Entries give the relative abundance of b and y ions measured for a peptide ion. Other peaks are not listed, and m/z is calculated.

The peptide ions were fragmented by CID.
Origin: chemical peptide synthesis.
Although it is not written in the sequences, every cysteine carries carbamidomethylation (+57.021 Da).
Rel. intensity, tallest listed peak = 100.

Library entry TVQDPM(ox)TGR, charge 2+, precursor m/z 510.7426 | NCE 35
175.12|5 [y1] 201.12|23 [b2] 232.14|4 [y2] 289.14|7 [y5++] 329.18|16 [b3]
333.19|7 [y3] 346.66|3 [y6++] 410.68|100 [y7++] 444.21|20 [b4] 460.22|16 [y8++]
480.22|24 [y4] 541.26|5 [b5] 577.28|35 [y5] 688.30|4 [b6] 692.30|44 [y6]
789.34|3 [b7] 820.36|75 [y7] 846.37|4 [b8] 919.43|1 [y8]

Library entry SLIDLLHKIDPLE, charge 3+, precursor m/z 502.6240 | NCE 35
148.06|1 [y1] 201.12|19 [b2] 261.14|1 [y2] 314.21|1 [b3] 357.71|1 [y6++]
358.20|5 [y3] 396.73|1 [b7++] 429.23|1 [b4] 460.78|1 [b8++] 517.32|1 [b9++]
539.32|3 [y9++] 542.32|1 [b5] 596.83|19 [y10++] 653.37|100 [y11++] 709.92|3 [y12++]
714.40|2 [y6] 792.46|1 [b7] 851.46|2 [y7] 920.56|1 [b8] 964.55|1 [y8]
1033.64|1 [b9] 1077.63|1 [y9] 1148.67|1 [b10] 1245.72|1 [b11]

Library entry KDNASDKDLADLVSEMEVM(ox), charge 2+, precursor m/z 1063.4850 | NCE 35
358.17|4 [b3] 394.16|9 [y3] 429.21|13 [b4] 494.24|3 [b9++] 516.24|12 [b5]
525.20|43 [y4] 587.27|6 [b11++] 631.27|100 [b6] 643.81|11 [b12++] 654.25|15 [y5]
693.35|18 [b13++] 741.28|72 [y6] 748.35|6 [y13++] 759.36|43 [b7] 801.39|30 [b15++]
840.35|35 [y7] 849.38|21 [y15++] 874.39|74 [b8] 953.43|67 [y8] 980.96|93 [b18++]
987.47|78 [b9] 999.44|8 [y18++] 1058.51|1 [b10] 1068.46|3 [y9]

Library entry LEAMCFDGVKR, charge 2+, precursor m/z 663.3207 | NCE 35
243.13|14 [b2] 303.21|6 [y2] 314.17|19 [b3] 361.20|2 [y6++] 402.28|2 [y3]
441.22|14 [y7++] 445.21|9 [b4] 459.30|37 [y4] 506.74|15 [y8++] 542.26|100 [y9++]
574.33|23 [y5] 576.26|4 [b10++] 605.24|6 [b5] 606.78|20 [y10++] 721.40|19 [y6]
752.31|2 [b6] 867.34|14 [b7] 881.43|48 [y7] 924.36|1 [b8] 1012.47|18 [y8]
1023.43|3 [b9] 1083.51|21 [y9] 1151.52|8 [b10] 1212.55|1 [y10]

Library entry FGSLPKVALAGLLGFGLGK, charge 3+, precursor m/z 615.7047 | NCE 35
204.13|4 [y2] 205.10|1 [b2] 261.16|1 [y5++] 289.67|1 [y6++] 292.13|1 [b3]
317.22|3 [y3] 346.21|1 [y7++] 365.22|1 [b7++] 374.24|6 [y4] 400.74|1 [b8++]
402.75|1 [y8++] 405.21|3 [b4] 431.26|1 [y9++] 457.28|1 [b9++] 466.78|2 [y10++]
492.80|4 [b10++] 502.27|1 [b5] 521.31|18 [y5] 523.32|8 [y11++] 558.84|1 [y12++]
578.33|100 [y6] 608.38|1 [y13++] 630.36|1 [b6] 634.39|27 [b13++] 662.90|10 [b14++]
672.42|1 [y14++] 691.41|15 [y7] 720.95|4 [y15++] 729.43|1 [b7] 736.44|5 [b15++]
764.95|8 [b16++] 777.49|1 [y16++] 800.47|1 [b8] 804.50|3 [y8] 821.49|22 [b17++]
850.00|5 [b18++] 861.52|9 [y9] 913.55|3 [b9] 932.56|3 [y10] 984.59|1 [b10]
1041.61|3 [b11] 1045.64|1 [y11] 1116.68|1 [y12] 1154.69|2 [b12] 1267.78|1 [b13]
1343.84|1 [y14] 1528.89|1 [b16]

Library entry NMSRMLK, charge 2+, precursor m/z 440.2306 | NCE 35
147.11|17 [y1] 245.12|3 [b4++] 246.09|12 [b2] 260.20|7 [y2] 274.17|3 [y4++]
310.64|3 [b5++] 317.69|6 [y5++] 333.12|2 [b3] 367.18|9 [b6++] 383.21|51 [y6++]
391.24|11 [y3] 489.22|10 [b4] 547.34|5 [y4] 620.26|18 [b5] 634.37|100 [y5]
733.35|81 [b6] 765.41|5 [y6]

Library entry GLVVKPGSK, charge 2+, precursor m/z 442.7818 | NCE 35
147.11|2 [y1] 171.11|18 [b2] 194.61|1 [y4++] 234.14|1 [y2] 249.18|1 [b5++]
258.66|1 [y5++] 270.18|25 [b3] 291.17|1 [y3] 308.19|3 [y6++] 326.21|2 [b7++]
357.73|100 [y7++] 369.25|8 [b4] 388.22|20 [y4] 414.27|10 [y8++] 497.34|1 [b5]
516.31|34 [y5] 594.40|1 [b6] 615.38|81 [y6] 651.42|1 [b7] 714.45|42 [y7]
738.45|3 [b8] 827.53|1 [y8]

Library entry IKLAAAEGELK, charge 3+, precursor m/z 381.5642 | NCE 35
147.11|14 [y1] 195.12|1 [y3++] 223.63|2 [y4++] 242.19|10 [b2] 249.18|9 [b5++]
260.20|27 [y2] 284.69|37 [b6++] 288.16|11 [y5++] 323.67|44 [y6++] 349.22|50 [b7++]
355.27|2 [b3] 359.19|10 [y7++] 389.24|2 [y3] 394.71|1 [y8++] 426.31|7 [b4]
442.25|17 [b9++] 446.26|100 [y4] 451.25|25 [y9++] 497.34|31 [b5] 515.30|53 [y10++]
568.38|23 [b6] 575.30|57 [y5] 646.34|12 [y6] 697.42|2 [b7] 717.38|3 [y7]
754.45|1 [b8] 788.41|1 [y8] 883.49|1 [b9] 901.50|1 [y9]